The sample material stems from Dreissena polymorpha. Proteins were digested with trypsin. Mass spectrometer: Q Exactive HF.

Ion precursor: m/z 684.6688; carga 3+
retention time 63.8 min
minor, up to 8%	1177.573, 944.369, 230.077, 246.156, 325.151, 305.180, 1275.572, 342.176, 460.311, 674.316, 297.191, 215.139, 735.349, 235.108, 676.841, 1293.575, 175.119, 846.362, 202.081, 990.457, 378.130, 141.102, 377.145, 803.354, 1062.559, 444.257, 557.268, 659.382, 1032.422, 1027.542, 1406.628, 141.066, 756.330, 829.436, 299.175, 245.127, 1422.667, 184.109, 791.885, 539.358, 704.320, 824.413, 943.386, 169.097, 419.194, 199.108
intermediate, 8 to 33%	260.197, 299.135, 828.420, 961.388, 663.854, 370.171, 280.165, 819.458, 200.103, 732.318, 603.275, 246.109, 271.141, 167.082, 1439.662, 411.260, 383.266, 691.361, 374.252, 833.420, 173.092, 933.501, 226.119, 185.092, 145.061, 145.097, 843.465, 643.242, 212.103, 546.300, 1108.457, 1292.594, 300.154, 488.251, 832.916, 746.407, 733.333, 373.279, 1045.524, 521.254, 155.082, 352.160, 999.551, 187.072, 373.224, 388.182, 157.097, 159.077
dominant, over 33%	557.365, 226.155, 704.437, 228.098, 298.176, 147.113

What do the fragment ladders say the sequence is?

Neutral precursor mass: 2050.985 Da, from m/z 684.6688 at charge 3+.

y ladder as read from the C-terminus, with water plus a proton (19.018) as the base:
y1 147.113: +128.095 = K
y2 260.197: +113.084 = L/I
y3 373.279: +113.082 = L/I
y4 460.311: +87.032 = S
y5 557.365: +97.054 = P
y6 704.437: +147.072 = F
y7 819.458: +115.021 = D
y8 933.501: +114.043 = N
y9 1062.559: +129.058 = E
y10 1177.573: +115.014 = D
y11 1292.594: +115.021 = D
y12 1439.662: +147.068 = F
What is left from the last y ion to MH+: 612.33 = an unread stretch

b series from the N-terminal end, starting value H+ (1.007):
b2 145.061: +144.054 = a gap consistent with G + S
b3 246.109: +101.048 = T
b5 388.182: +142.073 = a mass that would fit A + A
b? 990.457: +602.275 = an unread stretch

From b 388.182, y 1439.662 and the neutral mass: 225.16 = a gap consistent with K + P

These singly charged ions give only part of the sequence: [144.054 Da]T[142.073 Da][225.16 Da]FDDENDFPSLLK. L stands for leucine or isoleucine, which have the same mass.

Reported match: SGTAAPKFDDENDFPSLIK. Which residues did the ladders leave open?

144.054 Da is SG, whose residues add up to 144.053.
142.073 Da is AA, whose residues add up to 142.074.
225.16 Da is PK, whose residues add up to 225.148.
Total: 2050.985 Da calculated, 2050.985 Da from the precursor.

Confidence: 99%
Fragment ions:
b2	145.061
y1	147.113
b3-H2O	228.098
b3	246.109
y2	260.197
internal-PSL-H2O	280.165
internal-APK	297.191
internal-PSL	298.176
b4-H2O	299.135
b5-H2O	370.171
internal-PKF	373.224
y3	373.279
internal-NDF	377.145
internal-FDD	378.130
b5	388.182
internal-PSLI	411.260
internal-APKF	444.257
y4	460.311
internal-PKFD	488.251
y5-H2O	539.358
y5	557.365
internal-PKFDD	603.275
y6	704.437
internal-PKFDDE	732.318
y7	819.458
y14-NH3^2	824.413
y14^2	832.916
y14^2 isotope	833.420
y8	933.501
b10	990.457
y9-NH3	1045.524
y9	1062.559
y10	1177.573
y11-NH3	1275.572
y11	1292.594
y12	1439.662